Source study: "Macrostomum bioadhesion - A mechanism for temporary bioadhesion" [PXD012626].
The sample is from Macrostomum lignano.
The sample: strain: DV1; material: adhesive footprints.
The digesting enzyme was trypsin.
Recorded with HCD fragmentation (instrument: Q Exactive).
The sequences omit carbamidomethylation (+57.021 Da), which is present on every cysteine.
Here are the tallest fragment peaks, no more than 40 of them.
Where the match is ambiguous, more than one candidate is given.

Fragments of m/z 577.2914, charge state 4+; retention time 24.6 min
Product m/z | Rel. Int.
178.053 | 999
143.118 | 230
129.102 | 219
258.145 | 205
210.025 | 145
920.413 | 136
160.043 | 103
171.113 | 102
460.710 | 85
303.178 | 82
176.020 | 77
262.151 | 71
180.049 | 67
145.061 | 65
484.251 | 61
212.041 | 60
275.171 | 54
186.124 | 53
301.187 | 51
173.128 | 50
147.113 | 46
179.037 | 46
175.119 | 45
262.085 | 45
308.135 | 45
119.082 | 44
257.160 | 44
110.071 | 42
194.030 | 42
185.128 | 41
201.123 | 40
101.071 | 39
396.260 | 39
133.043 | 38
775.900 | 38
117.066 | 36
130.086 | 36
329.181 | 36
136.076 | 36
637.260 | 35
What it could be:
1) SGLAVTCSSKPIGKPSVSCDQK, probability 90%
PTMs: only the fixed ones; Monoisotopic mass: 2305.1406 Da; Matched intensity: 30%; Backbone bonds with an ion: 7 of 21; Neutral mass: 2305.136 Da; Order taken from the database: S1-G2, V5-K14, P15-V17, S18-D20
Identified fragments: {"y1": 147.113, "y2": 275.171, "y5": 637.260, "y8": 920.413, "y8(2+)": 460.710, "b2": 145.061, "b3": 258.145, "b4": 329.181, "y1-H2O": 129.102, "y1-NH3": 130.086, "y2-H2O": 257.160, "a2": 117.066, "a4": 301.187, "imm. Q": 101.071, "imm. C(cam)": 133.043}